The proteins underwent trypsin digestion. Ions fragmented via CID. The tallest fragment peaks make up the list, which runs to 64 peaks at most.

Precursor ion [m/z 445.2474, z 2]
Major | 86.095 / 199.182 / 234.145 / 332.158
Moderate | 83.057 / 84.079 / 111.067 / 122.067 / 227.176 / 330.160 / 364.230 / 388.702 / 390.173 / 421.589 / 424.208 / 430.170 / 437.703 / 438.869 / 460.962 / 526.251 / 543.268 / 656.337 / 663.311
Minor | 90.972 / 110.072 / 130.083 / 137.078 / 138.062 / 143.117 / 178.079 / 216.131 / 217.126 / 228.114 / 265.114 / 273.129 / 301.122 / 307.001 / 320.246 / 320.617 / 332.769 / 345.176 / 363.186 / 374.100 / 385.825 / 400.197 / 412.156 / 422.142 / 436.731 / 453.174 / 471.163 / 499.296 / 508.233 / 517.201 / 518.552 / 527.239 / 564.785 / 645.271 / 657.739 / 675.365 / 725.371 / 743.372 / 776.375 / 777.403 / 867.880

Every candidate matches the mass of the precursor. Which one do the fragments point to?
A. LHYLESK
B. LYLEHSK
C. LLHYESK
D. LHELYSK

Answer: C

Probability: 0.99
Labelled peaks: 86.095 imm(L/I), 110.072 imm(H), 199.182 a2, 216.131 y2-H2O, 227.176 b2, 234.145 y2, 332.158 y5++, 345.176 y3-H2O, 363.186 y3, 364.230 b3, 388.702 y6++, 430.170 internal-HYE, 436.731 p-NH3++, 517.201 internal-HYES, 526.251 y4, 656.337 b5, 663.311 y5, 725.371 b6-H2O, 743.372 b6